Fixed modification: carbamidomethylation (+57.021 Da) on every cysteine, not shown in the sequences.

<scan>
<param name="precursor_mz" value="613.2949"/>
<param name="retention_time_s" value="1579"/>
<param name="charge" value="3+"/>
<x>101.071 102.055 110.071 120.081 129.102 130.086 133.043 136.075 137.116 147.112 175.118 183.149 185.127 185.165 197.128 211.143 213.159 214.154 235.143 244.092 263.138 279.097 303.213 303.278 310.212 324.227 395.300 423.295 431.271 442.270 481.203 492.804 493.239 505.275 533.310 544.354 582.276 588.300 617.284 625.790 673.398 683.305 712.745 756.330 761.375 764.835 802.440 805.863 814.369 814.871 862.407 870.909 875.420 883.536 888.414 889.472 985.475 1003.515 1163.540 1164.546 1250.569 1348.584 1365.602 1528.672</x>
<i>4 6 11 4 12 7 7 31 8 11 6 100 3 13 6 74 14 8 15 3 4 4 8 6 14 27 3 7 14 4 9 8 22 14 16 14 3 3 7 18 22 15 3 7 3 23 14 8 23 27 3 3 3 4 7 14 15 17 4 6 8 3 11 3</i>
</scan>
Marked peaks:
101.071,Q immonium
102.055,E immonium
129.102,y1-H2O
130.086,y1-NH3
133.043,C(cam) immonium
136.075,Y immonium
147.112,y1
183.149,a2
185.165,int. IV-CO
211.143,b2
213.159,int. IV
235.143,int. VY-CO
263.138,int. VY
279.097,int. YD
303.213,y2
310.212,b3
431.271,y3
544.354,y4
582.276,y9^2+
588.300,b5
617.284,y10-NH3^2+
625.790,y10^2+
673.398,y5
683.305,y11^2+
756.330,y12-NH3^2+
764.835,y12^2+
802.440,y6
805.863,y13-NH3^2+
814.369,y13^2+
814.871,y13^2+ M+1
870.909,y14^2+
889.472,y7
1003.515,y8
1163.540,y9
1250.569,y10
1348.584,y11-NH3
1365.602,y11
1528.672,y12
Proposed peptides:
1) PIVYDSCNSEEIQRK 99%
Theoretical neutral mass: 1836.8676 Da | Precursor error: -2.6 ppm | Explained intensity: 74% | Source protein: Nesprin-1 (SYNE1, Q8NF91) | Location: 7911-7925 | Organism: Homo sapiens | Precursor neutral mass: 1836.863 Da

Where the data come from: Taxonomy: Homo sapiens. Conditions of this sample: strain: HEK293; material: cells; extract: total proteome; method: SILAC labelling; fraction: 02. Digestion of the proteins employed trypsin. MS2 fragmentation method: HCD.